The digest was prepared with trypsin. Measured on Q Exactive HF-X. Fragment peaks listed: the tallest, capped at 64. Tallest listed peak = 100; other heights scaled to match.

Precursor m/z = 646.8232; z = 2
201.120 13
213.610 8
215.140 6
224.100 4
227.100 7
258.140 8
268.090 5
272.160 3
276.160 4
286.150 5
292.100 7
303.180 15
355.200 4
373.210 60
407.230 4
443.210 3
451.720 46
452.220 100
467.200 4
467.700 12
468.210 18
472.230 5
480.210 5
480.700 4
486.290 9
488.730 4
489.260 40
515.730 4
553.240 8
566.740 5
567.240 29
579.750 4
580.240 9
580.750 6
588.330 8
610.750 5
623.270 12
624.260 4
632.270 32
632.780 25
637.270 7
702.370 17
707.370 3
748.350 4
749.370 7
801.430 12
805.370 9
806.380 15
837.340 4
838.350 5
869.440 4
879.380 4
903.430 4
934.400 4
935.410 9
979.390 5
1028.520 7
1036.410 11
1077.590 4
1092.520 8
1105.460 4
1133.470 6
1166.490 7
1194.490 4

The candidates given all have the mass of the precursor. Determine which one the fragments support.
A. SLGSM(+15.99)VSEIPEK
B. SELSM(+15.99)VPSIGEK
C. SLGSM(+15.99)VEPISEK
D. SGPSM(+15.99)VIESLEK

A. Matched ions (b and y): 8 for A, 1 for B, 6 for C and 1 for D.

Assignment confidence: very high
Fragment ions: 276.160 y2; 373.210 y3; 486.290 y4; 702.370 y6; 801.430 y7; 1092.520 y10; 201.120 b2; 258.140 b3; 355.200 y3-H2O; 1028.520 y10-CH4SO